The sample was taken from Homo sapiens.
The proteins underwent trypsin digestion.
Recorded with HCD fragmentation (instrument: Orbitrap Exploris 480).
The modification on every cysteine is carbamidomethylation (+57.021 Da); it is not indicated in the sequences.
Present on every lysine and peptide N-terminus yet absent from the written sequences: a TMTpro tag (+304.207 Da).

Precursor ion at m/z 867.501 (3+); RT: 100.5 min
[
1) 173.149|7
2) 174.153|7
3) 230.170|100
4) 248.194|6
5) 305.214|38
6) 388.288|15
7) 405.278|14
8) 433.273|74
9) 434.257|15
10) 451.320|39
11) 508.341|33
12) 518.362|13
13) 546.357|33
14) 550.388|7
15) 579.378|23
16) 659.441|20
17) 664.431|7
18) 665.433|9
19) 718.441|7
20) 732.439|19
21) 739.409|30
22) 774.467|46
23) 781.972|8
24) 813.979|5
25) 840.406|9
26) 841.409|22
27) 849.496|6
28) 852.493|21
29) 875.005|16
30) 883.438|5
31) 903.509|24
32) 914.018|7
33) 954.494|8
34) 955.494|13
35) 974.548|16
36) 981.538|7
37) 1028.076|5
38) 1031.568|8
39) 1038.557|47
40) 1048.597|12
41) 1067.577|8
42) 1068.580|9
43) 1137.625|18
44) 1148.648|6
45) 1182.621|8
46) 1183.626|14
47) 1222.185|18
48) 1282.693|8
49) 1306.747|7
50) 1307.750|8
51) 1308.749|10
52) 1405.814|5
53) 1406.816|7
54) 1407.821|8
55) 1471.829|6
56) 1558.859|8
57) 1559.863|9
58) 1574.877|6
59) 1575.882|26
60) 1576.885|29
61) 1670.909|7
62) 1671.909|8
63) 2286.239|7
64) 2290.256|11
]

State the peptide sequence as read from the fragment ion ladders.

Neutral mass 2599.481 Da (precursor m/z 867.501, 3+).

y ladder, starting at 19.018 for water plus a proton, read from the C-terminus:
y1 451.320: +432.302 = K(+304.21)
y2 508.341: +57.021 = G
y3 579.378: +71.037 = A
y4 739.409: +160.031 = C(+57.02)
y5 852.493: +113.084 = L/I
y6 981.538: +129.045 = E
y7 1038.557: +57.019 = G
y8 1137.625: +99.068 = V
Last y -> MH+ (whole peptide): 1462.86 = residues not identified by this step

Starting from a proton (1.007), the b series reads from the N-terminus:
b1 433.273: +432.266 = Q with the terminal +304.21
b2 546.357: +113.084 = L/I
b3 659.441: +113.084 = L/I
b4 774.467: +115.026 = D
b5 903.509: +129.042 = E
b6 974.548: +71.039 = A
b7 1031.568: +57.020 = G

The complement of y 1137.625 lies 432.30 from b 1031.568: K(+304.21)

Answer: the peptide is QILDEAGKVGELCAGK, with calculated mass 2599.483 Da. Note that the steps do not separate L from I.

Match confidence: confident
Annotated peaks: 305.214 (cleaved tag); 405.278 (a1); 433.273 (b1); 451.320 (y1); 508.341 (y2); 518.362 (a2); 546.357 (b2); 579.378 (y3); 659.441 (b3); 718.441 (internal KVGE); 732.439 (b8++); 739.409 (y4); 774.467 (b4); 781.972 (b9++); 813.979 (y10++); 849.496 (y11++); 852.493 (y5); 875.005 (b11++); 903.509 (b5); 914.018 (y12++); 974.548 (b6); 981.538 (y6); 1028.076 (y14++); 1031.568 (b7); 1038.557 (y7); 1137.625 (y8)